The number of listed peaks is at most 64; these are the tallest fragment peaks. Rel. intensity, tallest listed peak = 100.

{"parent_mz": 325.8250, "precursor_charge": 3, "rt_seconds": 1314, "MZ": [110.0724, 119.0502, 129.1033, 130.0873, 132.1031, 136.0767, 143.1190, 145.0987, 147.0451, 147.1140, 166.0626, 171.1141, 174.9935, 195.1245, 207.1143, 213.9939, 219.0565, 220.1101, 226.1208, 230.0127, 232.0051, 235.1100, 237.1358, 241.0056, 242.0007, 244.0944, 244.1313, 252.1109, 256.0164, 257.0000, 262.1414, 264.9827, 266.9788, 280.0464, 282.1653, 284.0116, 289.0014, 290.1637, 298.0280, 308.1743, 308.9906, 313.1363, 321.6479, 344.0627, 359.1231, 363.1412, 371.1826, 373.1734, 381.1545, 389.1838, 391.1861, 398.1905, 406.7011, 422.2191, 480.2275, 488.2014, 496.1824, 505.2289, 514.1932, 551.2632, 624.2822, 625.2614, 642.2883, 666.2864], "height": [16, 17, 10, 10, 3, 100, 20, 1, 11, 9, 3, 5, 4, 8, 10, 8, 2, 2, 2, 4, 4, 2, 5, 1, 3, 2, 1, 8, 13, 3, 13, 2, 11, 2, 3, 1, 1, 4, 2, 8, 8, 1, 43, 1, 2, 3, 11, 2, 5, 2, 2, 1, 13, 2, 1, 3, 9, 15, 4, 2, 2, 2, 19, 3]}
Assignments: y1 +K 147.1140, y2 +D 262.1414, y3 +E 391.1861, y4 +N 505.2289, y5 +H 642.2883, y5 2+ 321.6479, y6 2+ +V 371.1826, y7 2+ +A 406.7011, b2 +YA 235.1100, y1-H2O 129.1033, y1-NH3 130.0873, y2-H2O 244.1313, y3-H2O 373.1734, y4-NH3 488.2014, y5-H2O 624.2822, y5-NH3 625.2614, y5-NH3 2+ 313.1363, y7-NH3 2+ 398.1905, a2 207.1143, int(AV-CO) 143.1190, int(AV) 171.1141, int(VH) 237.1358, int(NE) 244.0944, int(HN) 252.1109, int(AVH) 308.1743, int(NED) 359.1231, int(HNE-H2O) 363.1412, int(HNE) 381.1545, int(AVHN) 422.2191, int(HNED) 496.1824, immonium H 110.0724, immonium Y 136.0767
Assignment: YAVHNEDK
Conf.: secure, 99%
Other contenders: none close
PTMs: none
Elemental formula: C42H62N12O15
Calculated monoisotopic mass: 974.4458 Da
Explained intensity: 72%
Bond coverage: 7 of 7
Residues the ladder does not order: none

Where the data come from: The sample was sourced from Homo sapiens. How were the ions fragmented? By HCD.